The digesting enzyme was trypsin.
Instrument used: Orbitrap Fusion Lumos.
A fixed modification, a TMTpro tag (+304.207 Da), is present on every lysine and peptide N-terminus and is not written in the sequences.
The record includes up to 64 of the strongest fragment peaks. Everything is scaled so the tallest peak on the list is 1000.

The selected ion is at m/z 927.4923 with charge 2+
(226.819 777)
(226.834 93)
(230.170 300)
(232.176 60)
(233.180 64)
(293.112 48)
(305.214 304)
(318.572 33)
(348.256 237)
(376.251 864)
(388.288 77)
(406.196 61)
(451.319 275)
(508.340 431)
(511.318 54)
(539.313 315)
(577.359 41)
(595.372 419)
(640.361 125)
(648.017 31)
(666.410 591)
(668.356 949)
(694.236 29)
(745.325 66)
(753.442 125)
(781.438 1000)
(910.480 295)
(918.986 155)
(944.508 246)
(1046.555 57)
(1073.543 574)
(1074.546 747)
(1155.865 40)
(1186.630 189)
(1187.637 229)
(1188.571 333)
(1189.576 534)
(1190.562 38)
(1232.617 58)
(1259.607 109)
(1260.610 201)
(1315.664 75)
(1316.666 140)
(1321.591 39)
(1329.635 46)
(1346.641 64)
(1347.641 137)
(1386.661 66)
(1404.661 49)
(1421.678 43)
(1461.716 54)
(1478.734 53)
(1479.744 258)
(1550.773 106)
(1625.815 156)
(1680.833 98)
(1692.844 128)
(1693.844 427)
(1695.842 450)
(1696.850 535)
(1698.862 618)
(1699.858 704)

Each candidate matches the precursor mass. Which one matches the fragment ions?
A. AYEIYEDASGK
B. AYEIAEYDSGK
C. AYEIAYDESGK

(A)

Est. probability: 99%
Matched peaks: 451.319 -> y1, 508.340 -> y2, 595.372 -> y3, 666.410 -> y4, 910.480 -> y6, 1186.630 -> y8, 1315.664 -> y9, 1478.734 -> y10, 376.251 -> b1, 539.313 -> b2, 668.356 -> b3, 781.438 -> b4, 944.508 -> b5, 1073.543 -> b6, 1188.571 -> b7, 1259.607 -> b8, 1346.641 -> b9, 577.359 -> y3-H2O, 1461.716 -> y10-NH3, 348.256 -> a1, 511.318 -> a2, 640.361 -> a3, 753.442 -> a4, 918.986 -> parent-NH3++, 293.112 -> internal YE, 406.196 -> internal YEI, 305.214 -> whole tag, 1074.546 -> b6 13C, 1187.637 -> y8 13C